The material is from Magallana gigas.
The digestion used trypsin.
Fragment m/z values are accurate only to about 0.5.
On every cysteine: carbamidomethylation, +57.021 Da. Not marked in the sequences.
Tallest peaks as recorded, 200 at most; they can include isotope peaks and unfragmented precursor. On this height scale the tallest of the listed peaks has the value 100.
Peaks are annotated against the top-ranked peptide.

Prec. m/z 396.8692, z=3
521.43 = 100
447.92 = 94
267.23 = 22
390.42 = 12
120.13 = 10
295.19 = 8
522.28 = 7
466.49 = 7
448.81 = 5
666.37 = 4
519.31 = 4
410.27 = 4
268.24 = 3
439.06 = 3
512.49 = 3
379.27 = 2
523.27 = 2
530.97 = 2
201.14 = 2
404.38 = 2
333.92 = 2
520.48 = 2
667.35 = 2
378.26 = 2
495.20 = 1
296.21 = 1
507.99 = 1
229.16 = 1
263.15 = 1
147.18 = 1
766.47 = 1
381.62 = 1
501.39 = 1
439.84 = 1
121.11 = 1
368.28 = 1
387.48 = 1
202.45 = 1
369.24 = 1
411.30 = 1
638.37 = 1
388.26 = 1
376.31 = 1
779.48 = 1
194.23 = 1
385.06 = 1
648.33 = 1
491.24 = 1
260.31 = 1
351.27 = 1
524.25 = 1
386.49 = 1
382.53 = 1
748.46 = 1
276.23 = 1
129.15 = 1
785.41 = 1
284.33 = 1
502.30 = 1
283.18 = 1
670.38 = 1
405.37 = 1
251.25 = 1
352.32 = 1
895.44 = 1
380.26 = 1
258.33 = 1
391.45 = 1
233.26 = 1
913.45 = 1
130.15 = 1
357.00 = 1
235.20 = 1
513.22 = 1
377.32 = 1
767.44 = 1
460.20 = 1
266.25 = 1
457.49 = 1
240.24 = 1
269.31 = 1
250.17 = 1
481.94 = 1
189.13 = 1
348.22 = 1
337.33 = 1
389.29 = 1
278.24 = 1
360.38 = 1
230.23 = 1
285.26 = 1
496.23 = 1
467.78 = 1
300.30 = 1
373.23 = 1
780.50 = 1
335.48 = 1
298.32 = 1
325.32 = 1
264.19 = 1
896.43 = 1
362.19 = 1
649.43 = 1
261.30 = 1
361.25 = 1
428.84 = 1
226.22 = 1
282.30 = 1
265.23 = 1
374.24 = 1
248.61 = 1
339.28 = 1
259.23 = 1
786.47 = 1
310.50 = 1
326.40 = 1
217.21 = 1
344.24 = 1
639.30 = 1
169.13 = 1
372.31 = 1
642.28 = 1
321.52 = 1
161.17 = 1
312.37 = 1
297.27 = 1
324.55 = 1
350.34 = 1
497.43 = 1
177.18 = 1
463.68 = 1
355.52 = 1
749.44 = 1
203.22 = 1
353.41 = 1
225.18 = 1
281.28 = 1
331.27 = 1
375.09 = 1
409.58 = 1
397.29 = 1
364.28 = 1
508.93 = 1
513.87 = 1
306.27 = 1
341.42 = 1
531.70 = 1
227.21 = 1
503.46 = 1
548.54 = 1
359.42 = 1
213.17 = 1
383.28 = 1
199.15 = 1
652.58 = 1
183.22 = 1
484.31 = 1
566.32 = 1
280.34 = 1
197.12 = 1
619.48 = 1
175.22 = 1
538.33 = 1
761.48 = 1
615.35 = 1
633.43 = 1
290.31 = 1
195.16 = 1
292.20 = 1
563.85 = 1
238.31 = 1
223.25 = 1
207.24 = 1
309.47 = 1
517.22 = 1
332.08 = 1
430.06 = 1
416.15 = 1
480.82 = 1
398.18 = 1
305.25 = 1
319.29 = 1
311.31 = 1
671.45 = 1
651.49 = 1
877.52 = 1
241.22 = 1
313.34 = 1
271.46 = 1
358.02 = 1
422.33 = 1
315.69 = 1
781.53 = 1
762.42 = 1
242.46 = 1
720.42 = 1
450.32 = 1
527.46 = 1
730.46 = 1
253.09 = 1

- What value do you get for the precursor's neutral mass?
  1187.586 Da, calculated as (m/z − 1.00728) × 3.

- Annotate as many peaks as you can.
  [(519.31, "y4"), (666.37, "y5"), (390.42, "y6^2+"), (447.92, "y7^2+"), (521.43, "y8^2+"), (295.19, "b2"), (410.27, "b3"), (512.49, "y8-H2O^2+"), (267.23, "a2"), (120.13, "immonium F"), (411.30, "b3 13C"), (520.48, "y4 13C"), (667.35, "y5 13C")]

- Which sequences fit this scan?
    FFDLFDKEK: firm, 99%

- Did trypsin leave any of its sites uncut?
  1 skipped, after K7.

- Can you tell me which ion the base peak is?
  m/z 521.43, ion y8^2+, the last 8 residues (FDLFDKEK), charge 2+.

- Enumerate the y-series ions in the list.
  y4, y5, y6, y7 and y8.